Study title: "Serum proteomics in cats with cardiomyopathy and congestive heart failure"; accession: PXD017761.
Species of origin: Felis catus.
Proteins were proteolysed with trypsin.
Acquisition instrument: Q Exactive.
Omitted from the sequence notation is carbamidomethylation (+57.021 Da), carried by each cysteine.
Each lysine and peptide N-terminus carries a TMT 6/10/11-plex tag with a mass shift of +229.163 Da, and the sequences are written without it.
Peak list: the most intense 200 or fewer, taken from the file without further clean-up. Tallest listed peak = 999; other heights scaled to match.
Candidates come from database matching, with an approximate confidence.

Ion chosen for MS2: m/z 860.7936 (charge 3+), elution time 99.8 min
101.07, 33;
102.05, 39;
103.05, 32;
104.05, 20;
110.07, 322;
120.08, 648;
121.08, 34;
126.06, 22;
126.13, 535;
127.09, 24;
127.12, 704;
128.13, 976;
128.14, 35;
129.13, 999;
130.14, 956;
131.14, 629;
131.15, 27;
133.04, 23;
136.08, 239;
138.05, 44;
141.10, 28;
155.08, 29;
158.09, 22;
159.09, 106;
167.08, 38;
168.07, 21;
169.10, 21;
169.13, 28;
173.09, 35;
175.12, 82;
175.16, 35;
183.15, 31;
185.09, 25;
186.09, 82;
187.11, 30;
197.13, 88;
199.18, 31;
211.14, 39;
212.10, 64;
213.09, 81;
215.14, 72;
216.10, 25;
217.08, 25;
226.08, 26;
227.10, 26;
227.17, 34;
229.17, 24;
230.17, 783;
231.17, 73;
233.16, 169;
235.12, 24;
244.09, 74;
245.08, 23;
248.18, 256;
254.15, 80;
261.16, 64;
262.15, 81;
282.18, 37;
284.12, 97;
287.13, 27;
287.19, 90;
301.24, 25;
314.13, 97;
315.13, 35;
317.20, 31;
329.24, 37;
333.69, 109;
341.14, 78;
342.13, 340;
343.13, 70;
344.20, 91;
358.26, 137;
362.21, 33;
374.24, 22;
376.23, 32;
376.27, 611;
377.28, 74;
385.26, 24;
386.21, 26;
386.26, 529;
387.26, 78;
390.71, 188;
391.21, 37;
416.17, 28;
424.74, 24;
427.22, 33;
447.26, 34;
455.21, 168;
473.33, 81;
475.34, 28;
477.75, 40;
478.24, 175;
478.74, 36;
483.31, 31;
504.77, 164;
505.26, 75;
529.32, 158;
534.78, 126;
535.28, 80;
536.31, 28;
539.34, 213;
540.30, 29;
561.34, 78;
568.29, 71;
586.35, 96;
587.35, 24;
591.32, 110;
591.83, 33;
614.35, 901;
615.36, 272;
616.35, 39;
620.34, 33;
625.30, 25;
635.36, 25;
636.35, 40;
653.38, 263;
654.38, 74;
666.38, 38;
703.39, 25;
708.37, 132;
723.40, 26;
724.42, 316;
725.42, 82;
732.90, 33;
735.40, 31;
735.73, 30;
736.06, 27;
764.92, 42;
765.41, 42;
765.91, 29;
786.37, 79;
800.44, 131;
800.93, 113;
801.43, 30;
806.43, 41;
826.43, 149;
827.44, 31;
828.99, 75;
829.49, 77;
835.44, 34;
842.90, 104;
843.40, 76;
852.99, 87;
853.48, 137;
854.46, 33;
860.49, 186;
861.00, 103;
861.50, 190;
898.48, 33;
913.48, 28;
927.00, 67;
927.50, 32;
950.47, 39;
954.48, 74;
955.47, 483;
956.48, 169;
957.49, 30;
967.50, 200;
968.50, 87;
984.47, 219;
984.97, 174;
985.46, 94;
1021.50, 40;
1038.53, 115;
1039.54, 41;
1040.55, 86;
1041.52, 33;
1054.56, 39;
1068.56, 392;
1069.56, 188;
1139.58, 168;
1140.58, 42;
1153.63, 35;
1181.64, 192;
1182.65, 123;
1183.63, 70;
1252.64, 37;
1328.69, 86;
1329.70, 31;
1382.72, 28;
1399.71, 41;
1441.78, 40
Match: GVPMPN[+0.9840]ELIFITANEANYK (secure)
Formula: C112[13C]8H188N24[15N]2O34S
Theoretical neutral mass: 2579.3711 Da
Precursor mass error: -4.7 ppm
Bond coverage: 16 of 18
Protein: Alpha-2-macroglobulin (A2M, A0ABI7YCN6)
Location: 365-383
Taxon: Felis catus
Observed mass: 2579.359 Da
Annotated peaks:
- Imm-E, 102.05
- Imm-M, 104.05
- Imm-F, 120.08
- Imm-F isotope, 121.08
- reporter, 126.13
- reporter, 127.12
- reporter, 128.13
- reporter, 129.13
- reporter, 130.14
- reporter, 131.14
- reporter, 131.15
- Imm-Y, 136.08
- int TA-H2O, 155.08
- int AN-CO, 158.09
- int VP-CO, 169.13
- int TA, 173.09
- int PN[+0.9840]-CO, 185.09
- int AN, 186.09
- int VP, 197.13
- int LI-CO, 199.18
- int PN[+0.9840], 213.09
- int IT, 215.14
- int NE-CO, 216.10
- int N[+0.9840]E-CO, 217.08
- int NE-H2O, 226.08
- int LI, 227.17
- whole tag, 230.17
- whole tag isotope, 231.17
- int IF-CO, 233.16
- int NE, 244.09
- int N[+0.9840]E, 245.08
- int IF, 261.16
- int TAN, 287.13
- b1, 287.19
- int ANE, 315.13
- int PN[+0.9840]E, 342.13
- int PN[+0.9840]E isotope, 343.13
- int FIT-H2O, 344.20
- a2, 358.26
- int FIT, 362.21
- int LIF, 374.24
- y1, 376.27
- y1 isotope, 377.28
- b2, 386.26
- b2 isotope, 387.26
- int TANE, 416.17
- int PN[+0.9840]EL, 455.21
- b3, 483.31
- y2, 539.34
- a4, 586.35
- a4 isotope, 587.35
- b4, 614.35
- b4 isotope, 615.36
- y3-NH3, 636.35
- y3, 653.38
- y3 isotope, 654.38
- y4, 724.42
- y4 isotope, 725.42
- b6, 826.43
- b6 isotope, 827.44
- y6-NH3, 950.47
- b7, 955.47
- b7 isotope, 956.48
- b7 2nd isotope, 957.49
- y6, 967.50
- y6 isotope, 968.50
- y7-NH3, 1021.50
- y7, 1038.53
- y7 isotope, 1039.54
- b8, 1068.56
- b8 isotope, 1069.56
- y8, 1139.58
- y8 isotope, 1140.58
- b9, 1181.64
- b9 isotope, 1182.65
- b10, 1328.69
- b10 isotope, 1329.70
- y10-NH3, 1382.72
- b11, 1441.78